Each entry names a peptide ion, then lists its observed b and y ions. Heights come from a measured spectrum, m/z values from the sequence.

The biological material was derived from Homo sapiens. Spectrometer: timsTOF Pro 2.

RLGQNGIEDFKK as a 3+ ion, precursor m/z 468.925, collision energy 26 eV
313.67 100 b6 2+
327.21 33 b3
422.28 13 y3
455.27 13 b4
537.30 12 y4
569.32 11 b5
626.34 74 b6
666.35 57 y5
779.43 57 y6
836.45 12 y7
868.46 40 b8
950.49 13 y8
983.49 72 b9

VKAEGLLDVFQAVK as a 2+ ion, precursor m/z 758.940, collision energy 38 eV
317.22 10 y3
428.25 100 b4
485.27 31 b5
592.35 56 y5
598.36 28 b6
691.41 10 y6
711.44 53 b7
806.44 76 y7
826.47 46 b8
919.52 9 y8
925.54 80 b9
1032.61 27 y9
1072.60 26 b10
1089.63 28 y10
1218.67 47 y11
1289.71 19 y12

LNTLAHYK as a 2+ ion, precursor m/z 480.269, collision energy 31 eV
310.18 91 y2
447.24 30 y3
518.27 84 y4
631.36 59 y5
732.40 100 y6

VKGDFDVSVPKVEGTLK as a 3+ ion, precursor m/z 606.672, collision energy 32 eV
387.74 40 y7 2+
400.22 35 b4
418.27 53 y4
436.27 12 y8 2+
547.29 27 b5
547.31 33 y5
578.85 100 y11 2+
586.82 93 b11 2+
636.35 72 b12 2+
646.38 49 y6
662.31 98 b6
709.90 27 y13 2+
729.39 38 b14 2+
761.38 43 b7
767.41 12 y14 2+
774.47 13 y7
795.92 51 y15 2+
848.41 31 b8
859.97 83 y16 2+
871.52 49 y8
947.48 13 b9
970.59 12 y9
1057.63 59 y10
1172.63 33 b11
1271.72 43 y12

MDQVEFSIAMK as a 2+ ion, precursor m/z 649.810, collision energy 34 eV
349.19 29 y3
375.13 37 b3
462.27 72 y4
549.31 62 y5
603.24 28 b5
696.37 13 y6
825.42 100 y7
924.49 13 y8
1021.47 29 b9
1167.57 56 y10

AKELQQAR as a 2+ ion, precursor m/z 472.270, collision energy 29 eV
329.18 12 b3
442.27 29 b4
502.27 27 y4
570.32 6 b5
615.36 6 y5
744.40 100 y6

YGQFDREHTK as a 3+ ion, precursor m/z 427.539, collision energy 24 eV
221.09 20 b2
248.16 20 y2
335.69 11 y5 2+
393.20 17 y6 2+
448.70 11 b7 2+
466.73 29 y7 2+
496.22 7 b4
530.76 9 y8 2+
559.27 100 y9 2+
670.36 23 y5
767.35 11 b6
785.39 16 y6
896.39 18 b7
932.46 18 y7

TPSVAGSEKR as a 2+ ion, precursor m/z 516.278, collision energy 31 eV
303.21 51 y2
385.21 40 b4
456.25 19 b5
513.27 29 b6
519.29 22 y4
576.31 67 y5
600.30 63 b7
647.35 100 y6
729.34 46 b8
746.42 29 y7
833.45 54 y8
857.44 20 b9
930.50 33 y9

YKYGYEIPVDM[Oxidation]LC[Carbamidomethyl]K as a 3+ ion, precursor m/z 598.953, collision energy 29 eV
307.14 44 y2
439.71 95 y7 2+
567.26 100 y4
642.30 60 y10 2+
682.29 43 y5
781.36 16 y6
804.36 76 b6
816.39 62 y13 2+
878.41 16 y7
917.44 98 b7
1014.49 41 b8

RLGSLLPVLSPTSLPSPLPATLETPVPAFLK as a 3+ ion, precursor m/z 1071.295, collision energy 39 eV
260.20 31 y2
407.27 45 y3
518.83 10 b10 2+
575.36 57 y5
617.88 32 b12 2+
640.41 9 b6
661.40 32 b13 2+
692.40 100 y13 2+
717.94 28 b14 2+
771.48 24 y7
797.47 9 y15 2+
872.52 10 y8
889.51 9 y17 2+
915.05 39 b18 2+
949.62 33 b9
989.57 10 y19 2+
1001.57 33 y9
1036.65 20 b10
1049.62 36 b21 2+
1106.16 10 b22 2+
1383.79 20 y13
1434.87 9 b14
1476.84 12 b29 2+
1618.95 10 b16
1680.96 29 y16

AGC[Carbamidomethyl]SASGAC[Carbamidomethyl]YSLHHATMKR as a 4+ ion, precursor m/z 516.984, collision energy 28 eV
289.10 93 b3
372.20 55 y6 2+
376.13 22 b4
440.73 24 y7 2+
497.27 12 y8 2+
535.30 11 y4
540.79 84 y9 2+
606.34 74 y5
622.32 60 y10 2+
662.26 10 b8
702.34 100 y11 2+
737.86 56 y12 2+
743.40 11 y6
766.37 57 y13 2+
993.54 10 y8

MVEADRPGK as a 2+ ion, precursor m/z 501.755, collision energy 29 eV
457.29 59 y4
572.32 19 y5
643.35 81 y6
772.39 100 y7
871.46 66 y8

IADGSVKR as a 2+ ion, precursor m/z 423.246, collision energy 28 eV
303.21 6 y2
402.28 13 y3
489.31 32 y4
543.28 11 b6
546.34 90 y5
661.36 100 y6
732.40 23 y7

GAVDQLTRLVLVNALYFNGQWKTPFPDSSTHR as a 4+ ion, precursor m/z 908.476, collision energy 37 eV
400.19 78 y7 2+
471.22 73 b5
477.77 73 b9 2+
522.25 81 y9 2+
527.31 95 b10 2+
572.77 48 y10 2+
583.85 84 b11 2+
587.29 52 y5
633.38 75 b12 2+
725.92 100 b14 2+
729.86 98 y12 2+
782.46 65 b15 2+
799.37 35 y7
954.54 63 b9
1034.49 22 y17 2+
1043.49 67 y9
1053.61 49 b10
1091.03 87 y18 2+
1166.69 38 b11
1183.57 33 y20 2+
1233.10 68 y21 2+
1265.76 54 b12